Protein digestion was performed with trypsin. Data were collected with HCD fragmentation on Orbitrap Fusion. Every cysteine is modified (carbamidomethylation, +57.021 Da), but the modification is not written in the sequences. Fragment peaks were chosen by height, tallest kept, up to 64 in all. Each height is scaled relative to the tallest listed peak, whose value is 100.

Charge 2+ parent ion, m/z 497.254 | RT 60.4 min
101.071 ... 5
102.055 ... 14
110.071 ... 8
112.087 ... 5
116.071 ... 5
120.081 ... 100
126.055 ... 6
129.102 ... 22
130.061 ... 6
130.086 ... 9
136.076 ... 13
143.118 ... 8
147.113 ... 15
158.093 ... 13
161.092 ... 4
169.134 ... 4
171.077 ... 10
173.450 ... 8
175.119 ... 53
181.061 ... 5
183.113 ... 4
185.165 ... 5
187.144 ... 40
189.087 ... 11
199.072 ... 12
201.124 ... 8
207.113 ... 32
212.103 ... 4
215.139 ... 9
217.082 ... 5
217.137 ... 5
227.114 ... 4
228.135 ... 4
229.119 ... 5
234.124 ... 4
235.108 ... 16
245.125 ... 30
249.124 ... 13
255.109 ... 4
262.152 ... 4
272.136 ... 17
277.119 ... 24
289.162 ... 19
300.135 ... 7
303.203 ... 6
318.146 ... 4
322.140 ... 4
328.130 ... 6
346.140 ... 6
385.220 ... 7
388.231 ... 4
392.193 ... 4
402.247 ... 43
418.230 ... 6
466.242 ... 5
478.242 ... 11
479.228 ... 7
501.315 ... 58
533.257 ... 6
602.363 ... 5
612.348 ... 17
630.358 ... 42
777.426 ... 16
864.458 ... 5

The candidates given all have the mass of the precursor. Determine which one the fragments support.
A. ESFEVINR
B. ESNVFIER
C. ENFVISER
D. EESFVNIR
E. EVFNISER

A.

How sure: 0.99
Annotation: y1 (175.119), y2 (289.162), y3 (402.247), y4 (501.315), y5 (630.358), y6 (777.426), y7 (864.458), b2 (217.082), y1-NH3 (158.093), y2-NH3 (272.136), y3-NH3 (385.220), y5-H2O (612.348), b2-H2O (199.072), b3-H2O (346.140), a1 (102.055), a2 (189.087), int EV-CO (201.124), int SF-CO (207.113), int IN (228.135), int EV (229.119), int SF (235.108), int FE-CO (249.124), int FE (277.119), R-NH3 immonium (112.087), F immonium (120.081)